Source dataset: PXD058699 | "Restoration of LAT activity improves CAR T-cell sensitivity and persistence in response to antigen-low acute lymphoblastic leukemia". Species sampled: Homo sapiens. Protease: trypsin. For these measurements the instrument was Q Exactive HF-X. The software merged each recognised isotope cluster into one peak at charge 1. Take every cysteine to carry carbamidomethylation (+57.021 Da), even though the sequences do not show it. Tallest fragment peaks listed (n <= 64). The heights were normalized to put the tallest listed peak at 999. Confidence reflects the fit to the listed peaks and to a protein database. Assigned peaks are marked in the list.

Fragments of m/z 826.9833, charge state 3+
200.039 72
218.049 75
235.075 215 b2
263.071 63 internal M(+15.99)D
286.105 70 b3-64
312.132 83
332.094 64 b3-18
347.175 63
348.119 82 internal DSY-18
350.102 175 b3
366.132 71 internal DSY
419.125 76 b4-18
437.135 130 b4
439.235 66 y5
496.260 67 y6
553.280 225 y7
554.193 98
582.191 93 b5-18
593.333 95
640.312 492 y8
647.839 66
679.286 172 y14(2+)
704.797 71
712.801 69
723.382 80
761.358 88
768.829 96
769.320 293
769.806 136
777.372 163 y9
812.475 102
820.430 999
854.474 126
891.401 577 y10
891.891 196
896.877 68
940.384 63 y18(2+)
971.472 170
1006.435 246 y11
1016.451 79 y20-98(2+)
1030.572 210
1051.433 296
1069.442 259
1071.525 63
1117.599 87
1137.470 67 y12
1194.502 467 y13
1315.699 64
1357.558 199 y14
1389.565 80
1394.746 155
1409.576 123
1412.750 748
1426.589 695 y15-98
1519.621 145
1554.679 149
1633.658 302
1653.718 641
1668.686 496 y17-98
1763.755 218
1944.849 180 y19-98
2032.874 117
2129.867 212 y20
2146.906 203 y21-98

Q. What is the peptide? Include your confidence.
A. SM(+15.99)DSYLNQS(+79.97)YGMDNHSGGGGGSR(+6.02)
How sure: 0.99
Other candidates: none